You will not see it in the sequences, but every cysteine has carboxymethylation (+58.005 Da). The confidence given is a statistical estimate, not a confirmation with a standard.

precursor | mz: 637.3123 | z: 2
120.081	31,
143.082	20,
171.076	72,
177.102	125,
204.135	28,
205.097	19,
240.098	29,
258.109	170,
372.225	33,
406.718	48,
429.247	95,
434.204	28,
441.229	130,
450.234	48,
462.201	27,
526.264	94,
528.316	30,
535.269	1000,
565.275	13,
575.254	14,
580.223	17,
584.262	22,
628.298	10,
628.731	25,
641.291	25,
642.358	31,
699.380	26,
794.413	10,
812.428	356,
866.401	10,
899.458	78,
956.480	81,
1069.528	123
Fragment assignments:
204.14,y2 +GK
372.23,y4 +PA
429.25,y5 +G
528.32,y6 +V
642.36,y7 +N
699.38,y8 +G
812.43,y9 +P[Oxidation]
406.72,y9²⁺
899.46,y10 +S
450.23,y10²⁺
956.48,y11 +G
1069.53,y12 +P[Oxidation]
535.27,y12²⁺
205.10,b2 +GF
462.20,b5 +P[Oxidation]GS
441.23,y10-H2O²⁺
526.26,y12-H2O²⁺
177.10,a2
434.20,a5
143.08,int(P[Oxidation]G-CO)
171.08,int(P[Oxidation]G)
240.10,int(P[Oxidation]GS-H2O)
258.11,int(P[Oxidation]GS)
120.08,immonium F
Putative peptide: GFP[Oxidation]GSP[Oxidation]GNVGPAGK [90%]
Modified residues: oxidation on P3 and oxidation on P6 | Theoretical neutral mass: 1272.6099 Da | Precursor error: +0.1 ppm | Share of listed intensity explained: 95% | Bonds covered: 10 of 13 | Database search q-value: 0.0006 | Source protein: Collagen type I alpha 2 chain (COL1A2, A0A8W4FM91) | Species: Sus scrofa | Stretches of unproven order: G1-F2, P11-A12, G13-K14

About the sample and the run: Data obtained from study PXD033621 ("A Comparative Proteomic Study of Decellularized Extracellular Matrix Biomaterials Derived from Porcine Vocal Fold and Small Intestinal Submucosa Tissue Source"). Sample species: Sus scrofa. The sample: material: vocal fold; treatment: decellularized. Digestion was done with trypsin. Instrument: Orbitrap Fusion.